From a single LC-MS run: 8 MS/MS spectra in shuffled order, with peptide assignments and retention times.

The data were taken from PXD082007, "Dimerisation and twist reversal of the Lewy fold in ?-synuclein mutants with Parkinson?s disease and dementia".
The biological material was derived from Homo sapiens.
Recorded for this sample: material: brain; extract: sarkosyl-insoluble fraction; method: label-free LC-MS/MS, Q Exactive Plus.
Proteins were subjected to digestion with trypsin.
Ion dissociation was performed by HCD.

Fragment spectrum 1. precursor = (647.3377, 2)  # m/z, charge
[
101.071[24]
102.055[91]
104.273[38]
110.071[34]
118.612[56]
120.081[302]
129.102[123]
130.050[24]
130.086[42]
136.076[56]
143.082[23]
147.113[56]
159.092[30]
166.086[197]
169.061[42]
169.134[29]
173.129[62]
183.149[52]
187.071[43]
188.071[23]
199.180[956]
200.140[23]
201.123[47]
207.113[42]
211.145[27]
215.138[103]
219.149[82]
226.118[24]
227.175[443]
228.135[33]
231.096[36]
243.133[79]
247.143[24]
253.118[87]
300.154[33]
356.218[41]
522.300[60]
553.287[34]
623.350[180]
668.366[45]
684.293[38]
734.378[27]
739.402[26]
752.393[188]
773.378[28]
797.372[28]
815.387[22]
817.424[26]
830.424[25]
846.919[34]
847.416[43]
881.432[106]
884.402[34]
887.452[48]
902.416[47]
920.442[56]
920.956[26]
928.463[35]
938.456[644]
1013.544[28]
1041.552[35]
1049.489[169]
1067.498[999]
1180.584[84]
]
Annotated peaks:
- y1, 166.09
- y2, 253.12
- y4, 522.30
- y5, 623.35
- y6, 752.39
- y7, 881.43
- y8, 938.46
- y9, 1067.50
- y10, 1180.58
- b2, 227.18
- b3, 356.22
- b9, 1041.55
- y6-H2O, 734.38
- y8-H2O, 920.44
- y9-H2O, 1049.49
- a2, 199.18
- int EG-H2O, 169.06
- int LS-CO, 173.13
- int EG, 187.07
- int LS, 201.12
- int LE-CO, 215.14
- int ET, 231.10
- int LE, 243.13
- int LEG, 300.15
- E immonium, 102.06
- F immonium, 120.08
Match: LLEGEETRLSF (prob. 99%)
Recorded at 134.1 min

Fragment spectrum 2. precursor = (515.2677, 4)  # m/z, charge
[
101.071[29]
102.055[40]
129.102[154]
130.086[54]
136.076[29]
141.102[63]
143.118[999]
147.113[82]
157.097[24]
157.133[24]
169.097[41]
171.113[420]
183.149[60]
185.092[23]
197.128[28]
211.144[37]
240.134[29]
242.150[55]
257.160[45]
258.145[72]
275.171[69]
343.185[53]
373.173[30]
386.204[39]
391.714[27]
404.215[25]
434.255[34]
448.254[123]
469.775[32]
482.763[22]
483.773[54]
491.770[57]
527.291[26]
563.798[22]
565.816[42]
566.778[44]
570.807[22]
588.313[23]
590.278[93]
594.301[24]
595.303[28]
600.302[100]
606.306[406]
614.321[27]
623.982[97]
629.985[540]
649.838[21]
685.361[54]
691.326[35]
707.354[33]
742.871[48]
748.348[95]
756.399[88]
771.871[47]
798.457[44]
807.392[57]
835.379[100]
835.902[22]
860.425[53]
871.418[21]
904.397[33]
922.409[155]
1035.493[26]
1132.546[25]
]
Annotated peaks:
- y1, 147.11
- y2, 275.17
- y3, 404.22
- y5, 590.28
- y6, 691.33
- y7, 748.35
- y8, 835.38
- y9, 922.41
- y10, 1035.49
- y11, 1132.55
- y11 2+, 566.78
- y16 2+, 860.43
- y17 3+, 606.31
- y18 3+, 629.99
- b2, 171.11
- b3, 242.15
- b18 3+, 595.30
- y1-H2O, 129.10
- y1-NH3, 130.09
- y2-H2O, 257.16
- y2-NH3, 258.15
- y3-H2O, 386.20
- y9-H2O, 904.40
- a2, 143.12
- int AP-CO, 141.10
- int PS-CO, 157.10
- int AP, 169.10
- int PL-CO, 183.15
- int PS, 185.09
- int PL, 211.14
- int PSERSK, 685.36
- Q immonium, 101.07
- E immonium, 102.06
Match: GLAPSERSKPLSSGTGEEQK (prob. 99%)
Recorded at 29.7 min

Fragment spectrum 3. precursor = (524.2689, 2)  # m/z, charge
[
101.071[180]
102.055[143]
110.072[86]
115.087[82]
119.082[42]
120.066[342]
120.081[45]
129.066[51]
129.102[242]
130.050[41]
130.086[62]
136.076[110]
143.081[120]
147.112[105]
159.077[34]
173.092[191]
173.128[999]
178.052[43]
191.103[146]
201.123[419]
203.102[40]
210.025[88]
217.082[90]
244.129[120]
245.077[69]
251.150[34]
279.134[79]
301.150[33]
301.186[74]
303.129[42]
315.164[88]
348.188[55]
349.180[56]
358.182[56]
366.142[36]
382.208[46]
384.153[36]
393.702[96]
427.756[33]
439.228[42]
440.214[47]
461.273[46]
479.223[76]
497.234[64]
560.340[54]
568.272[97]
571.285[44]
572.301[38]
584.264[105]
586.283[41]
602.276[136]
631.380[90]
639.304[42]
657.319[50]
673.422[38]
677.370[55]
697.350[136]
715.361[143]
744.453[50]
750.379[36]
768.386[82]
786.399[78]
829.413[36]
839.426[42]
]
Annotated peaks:
- y1, 120.07
- y2, 191.10
- b2, 201.12
- b7, 602.28
- b8, 715.36
- b9, 786.40
- y1-H2O, 102.06
- y2-H2O, 173.09
- y3-H2O, 244.13
- y4-H2O, 315.16
- y7-H2O, 572.30
- b5-H2O, 440.21
- b6-H2O, 497.23
- b7-H2O, 584.26
- b8-H2O, 697.35
- b9-H2O, 768.39
- b10-H2O, 839.43
- a2, 173.13
- int GA-CO, 101.07
- int AA-CO, 115.09
- int GA, 129.07
- int AA, 143.08
Match: TVEGAGSIAAAT (prob. 99%)
Recorded at 61.2 min

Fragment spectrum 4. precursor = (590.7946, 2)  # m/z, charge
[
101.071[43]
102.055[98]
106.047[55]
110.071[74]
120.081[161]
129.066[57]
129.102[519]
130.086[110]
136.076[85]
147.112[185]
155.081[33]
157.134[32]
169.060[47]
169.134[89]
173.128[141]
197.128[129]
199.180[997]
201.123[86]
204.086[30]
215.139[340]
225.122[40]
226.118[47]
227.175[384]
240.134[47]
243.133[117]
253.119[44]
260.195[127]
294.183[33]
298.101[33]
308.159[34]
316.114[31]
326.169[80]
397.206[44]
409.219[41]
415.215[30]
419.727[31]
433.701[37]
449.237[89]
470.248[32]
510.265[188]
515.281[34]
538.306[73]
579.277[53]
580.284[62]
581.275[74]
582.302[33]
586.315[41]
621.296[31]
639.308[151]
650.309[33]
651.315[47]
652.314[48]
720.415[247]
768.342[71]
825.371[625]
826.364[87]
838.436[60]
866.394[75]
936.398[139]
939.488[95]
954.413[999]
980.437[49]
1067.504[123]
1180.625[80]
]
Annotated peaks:
- y2, 253.12
- y3, 409.22
- y4, 510.27
- y5, 639.31
- y6, 768.34
- y7, 825.37
- y8, 954.41
- y9, 1067.50
- b2, 227.18
- y5-H2O, 621.30
- y8-H2O, 936.40
- a2, 199.18
- int LE-CO, 215.14
- int LE-H2O, 225.12
- int LE, 243.13
- int EGE-H2O, 298.10
- int EGE, 316.11
- E immonium, 102.06
- F immonium, 120.08
Match: LLEGEETRFS (prob. 99%)
Recorded at 77.9 min

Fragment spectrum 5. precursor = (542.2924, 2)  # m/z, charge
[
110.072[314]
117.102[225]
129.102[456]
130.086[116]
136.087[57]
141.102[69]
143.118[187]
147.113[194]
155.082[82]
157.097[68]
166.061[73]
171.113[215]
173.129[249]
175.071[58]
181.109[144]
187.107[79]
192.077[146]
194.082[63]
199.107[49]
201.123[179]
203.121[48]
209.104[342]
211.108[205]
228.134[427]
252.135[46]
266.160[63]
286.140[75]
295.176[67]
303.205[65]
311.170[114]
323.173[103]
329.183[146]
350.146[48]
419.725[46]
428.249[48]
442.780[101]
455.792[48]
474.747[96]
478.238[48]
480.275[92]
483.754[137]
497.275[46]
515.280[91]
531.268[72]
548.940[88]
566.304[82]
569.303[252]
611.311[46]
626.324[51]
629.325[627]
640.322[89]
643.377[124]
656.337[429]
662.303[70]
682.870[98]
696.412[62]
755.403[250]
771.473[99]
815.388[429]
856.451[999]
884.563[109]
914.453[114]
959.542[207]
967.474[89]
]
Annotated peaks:
- y2, 187.11
- y5, 569.30
- y6, 656.34
- y7, 755.40
- y8, 856.45
- b2, 228.13
- b3, 329.18
- b4, 428.25
- b5, 515.28
- y8-H2O 2+, 419.73
- y9-NH3, 967.47
- y9-H2O 2+, 483.75
- b2-NH3, 211.11
- b3-H2O, 311.17
- b5-H2O, 497.28
Match: VQTVSPREPA (prob. 99%)
Recorded at 28.8 min

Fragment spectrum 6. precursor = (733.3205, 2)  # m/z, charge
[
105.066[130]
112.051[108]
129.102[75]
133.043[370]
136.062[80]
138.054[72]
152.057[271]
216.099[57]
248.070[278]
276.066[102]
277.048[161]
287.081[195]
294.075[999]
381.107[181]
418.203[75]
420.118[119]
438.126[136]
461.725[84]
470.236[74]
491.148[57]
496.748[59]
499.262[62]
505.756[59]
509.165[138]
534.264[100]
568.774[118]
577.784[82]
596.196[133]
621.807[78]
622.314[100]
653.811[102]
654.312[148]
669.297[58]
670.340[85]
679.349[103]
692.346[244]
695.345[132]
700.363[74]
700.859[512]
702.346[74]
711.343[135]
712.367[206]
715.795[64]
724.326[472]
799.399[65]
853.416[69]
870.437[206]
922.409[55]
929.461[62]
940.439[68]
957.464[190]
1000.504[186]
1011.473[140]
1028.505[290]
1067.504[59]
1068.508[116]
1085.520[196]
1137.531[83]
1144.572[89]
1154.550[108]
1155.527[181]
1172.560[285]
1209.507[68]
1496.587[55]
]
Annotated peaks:
- y2, 294.08
- y3, 381.11
- y4, 438.13
- y5, 509.17
- y6, 596.20
- y12, 1209.51
- y13 2+, 669.30
- b6, 712.37
- b7, 799.40
- b8, 870.44
- b9, 957.46
- b10, 1028.51
- b11, 1085.52
- b12, 1172.56
- y2-H2O, 276.07
- y4-H2O, 420.12
- y5-H2O, 491.15
- b6-NH3, 695.35
- b8-NH3, 853.42
- b9-NH3, 940.44
- b9-H2O 2+, 470.24
- b10-NH3, 1011.47
- b10-H2O 2+, 505.76
- b11-H2O, 1067.50
- b11-NH3, 1068.51
- b11-H2O 2+, 534.26
- b12-H2O, 1154.55
- b12-NH3, 1155.53
- b12-H2O 2+, 577.78
- a10, 1000.50
- int SC(+57.02), 248.07
- C(cam) immonium, 133.04
Match: QQERVASASAGSC(+57.02)D (prob. 99%)
Recorded at 14.6 min

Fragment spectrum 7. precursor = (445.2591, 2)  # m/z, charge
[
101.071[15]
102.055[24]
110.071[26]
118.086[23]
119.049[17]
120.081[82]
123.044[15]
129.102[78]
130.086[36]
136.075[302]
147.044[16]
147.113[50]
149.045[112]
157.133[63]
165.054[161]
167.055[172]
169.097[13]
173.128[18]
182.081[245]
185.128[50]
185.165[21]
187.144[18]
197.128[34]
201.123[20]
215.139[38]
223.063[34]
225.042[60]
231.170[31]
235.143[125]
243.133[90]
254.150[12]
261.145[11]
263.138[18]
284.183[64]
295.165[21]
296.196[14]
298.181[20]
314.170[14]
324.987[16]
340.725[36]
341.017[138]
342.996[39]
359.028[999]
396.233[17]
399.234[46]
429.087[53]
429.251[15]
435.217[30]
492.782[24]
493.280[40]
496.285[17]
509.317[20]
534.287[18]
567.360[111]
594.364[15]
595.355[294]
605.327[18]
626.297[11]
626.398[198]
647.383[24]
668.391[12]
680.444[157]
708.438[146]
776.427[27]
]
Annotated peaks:
- y1, 182.08
- y2, 295.17
- y5, 647.38
- y6, 776.43
- b2, 243.13
- b3, 399.23
- b4, 496.29
- b5, 595.36
- b5 2+, 298.18
- b6, 708.44
- a2, 215.14
- a5, 567.36
- a6, 680.44
- E immonium, 102.06
- Y immonium, 136.08
Match: LERPVIY (prob. 98%)
Recorded at 78.2 min

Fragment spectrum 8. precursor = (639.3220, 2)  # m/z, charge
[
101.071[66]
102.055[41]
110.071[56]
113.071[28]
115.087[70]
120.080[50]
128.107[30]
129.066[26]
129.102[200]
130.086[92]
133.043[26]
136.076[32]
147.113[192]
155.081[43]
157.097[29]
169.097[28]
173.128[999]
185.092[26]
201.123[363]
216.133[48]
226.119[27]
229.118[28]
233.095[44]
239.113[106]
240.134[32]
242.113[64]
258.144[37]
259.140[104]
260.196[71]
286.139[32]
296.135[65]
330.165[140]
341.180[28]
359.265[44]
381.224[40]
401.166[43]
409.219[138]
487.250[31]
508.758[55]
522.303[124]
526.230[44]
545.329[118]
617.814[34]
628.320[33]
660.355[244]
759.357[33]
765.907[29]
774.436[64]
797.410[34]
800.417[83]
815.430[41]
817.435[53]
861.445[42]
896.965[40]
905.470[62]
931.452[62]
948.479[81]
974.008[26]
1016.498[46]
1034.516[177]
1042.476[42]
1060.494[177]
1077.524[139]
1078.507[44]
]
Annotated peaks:
- y1, 147.11
- y2, 260.20
- y3, 359.27
- y5, 545.33
- y6, 660.36
- y7, 817.44
- y7 2+, 409.22
- y8, 948.48
- y9, 1077.52
- b2, 201.12
- b3, 330.17
- y1-H2O, 129.10
- y1-NH3, 130.09
- y7-NH3, 800.42
- y8-NH3, 931.45
- y9-NH3, 1060.49
- a2, 173.13
- int VE, 229.12
- int GEV, 286.14
- int DGEV, 401.17
- E immonium, 102.06
Match: TVEMR(+0.98)DGEVIK (prob. 90%)
Recorded at 63.1 min